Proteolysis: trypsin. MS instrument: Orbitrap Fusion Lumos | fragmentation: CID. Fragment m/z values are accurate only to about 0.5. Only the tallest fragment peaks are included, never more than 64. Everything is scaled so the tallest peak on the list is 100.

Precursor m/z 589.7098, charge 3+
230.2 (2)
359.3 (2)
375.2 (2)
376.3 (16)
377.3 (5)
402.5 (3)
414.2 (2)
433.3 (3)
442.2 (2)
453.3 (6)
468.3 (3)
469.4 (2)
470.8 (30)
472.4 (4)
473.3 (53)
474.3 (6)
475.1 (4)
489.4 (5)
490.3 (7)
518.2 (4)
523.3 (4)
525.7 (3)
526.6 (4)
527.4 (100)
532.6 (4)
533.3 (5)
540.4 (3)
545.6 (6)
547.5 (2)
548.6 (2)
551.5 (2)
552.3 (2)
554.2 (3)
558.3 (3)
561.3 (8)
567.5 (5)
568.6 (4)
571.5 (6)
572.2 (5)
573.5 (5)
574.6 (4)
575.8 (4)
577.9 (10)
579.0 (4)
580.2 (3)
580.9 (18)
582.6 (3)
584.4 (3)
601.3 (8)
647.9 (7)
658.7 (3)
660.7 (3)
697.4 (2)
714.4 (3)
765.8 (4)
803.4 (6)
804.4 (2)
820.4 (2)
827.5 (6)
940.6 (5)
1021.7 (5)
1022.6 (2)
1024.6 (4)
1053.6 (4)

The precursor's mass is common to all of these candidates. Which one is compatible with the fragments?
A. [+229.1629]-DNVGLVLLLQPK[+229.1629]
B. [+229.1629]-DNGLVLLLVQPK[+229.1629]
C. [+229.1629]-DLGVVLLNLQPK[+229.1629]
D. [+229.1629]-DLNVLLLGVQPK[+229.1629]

Select A ([+229.1629]-DNVGLVLLLQPK[+229.1629]). Matched b and y ions by option: 10 for A, 3 for B, 8 for C and 5 for D.

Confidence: very strong
Explained peaks:
y1 376.3
y1 13C 377.3
b2-NH3 442.2
y6++ or b7++ 470.8
y2 473.3
y2 13C 474.3
b8++ 527.4
b3 558.3
y3 601.3
b10++ 647.9
y4 714.4
b8 1053.6